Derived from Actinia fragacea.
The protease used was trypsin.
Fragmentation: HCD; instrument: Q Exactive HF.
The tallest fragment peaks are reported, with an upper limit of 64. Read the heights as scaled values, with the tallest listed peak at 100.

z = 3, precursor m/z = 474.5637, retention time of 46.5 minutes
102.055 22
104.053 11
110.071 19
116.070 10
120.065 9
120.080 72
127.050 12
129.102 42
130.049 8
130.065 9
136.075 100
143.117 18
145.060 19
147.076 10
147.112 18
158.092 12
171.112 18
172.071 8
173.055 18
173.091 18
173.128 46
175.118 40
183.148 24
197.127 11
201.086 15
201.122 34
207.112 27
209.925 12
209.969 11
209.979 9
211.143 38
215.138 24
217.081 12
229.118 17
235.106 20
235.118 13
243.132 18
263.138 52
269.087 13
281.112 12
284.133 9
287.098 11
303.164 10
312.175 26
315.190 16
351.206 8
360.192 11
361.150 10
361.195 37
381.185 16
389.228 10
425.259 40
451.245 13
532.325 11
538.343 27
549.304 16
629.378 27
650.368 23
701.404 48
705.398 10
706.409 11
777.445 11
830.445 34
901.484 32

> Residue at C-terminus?
Arginine, R.

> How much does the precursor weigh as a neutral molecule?
The value is 1420.669 Da, the product of (m/z − 1.00728) and 3.

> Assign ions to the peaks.
175.118 → y(1)
312.175 → y(2)
425.259 → y(3)
538.343 → y(4)
701.404 → y(5)
351.206 → y(5)(2+)
830.445 → y(6)
901.484 → y(7)
451.245 → y(7)(2+)
173.055 → b(2)
287.098 → b(3)
158.092 → y(1)-NH3
269.087 → b(3)-H2O
145.060 → a(2)
102.055 → immonium E
110.071 → immonium H
136.075 → immonium Y

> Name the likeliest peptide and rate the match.
DGNAYAEYLLHR 99%

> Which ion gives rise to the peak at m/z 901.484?
m/z 901.484 is y(7): the last 7 residues (AEYLLHR), charge 1+.

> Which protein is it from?
EGF and laminin G domain-containing protein-like (LOC116295432, A0A6P8HRT5, Actinia tenebrosa), residues 29 to 40.

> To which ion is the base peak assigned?
The signal at m/z 136.075 is annotated immonium Y: the immonium ion of tyrosine.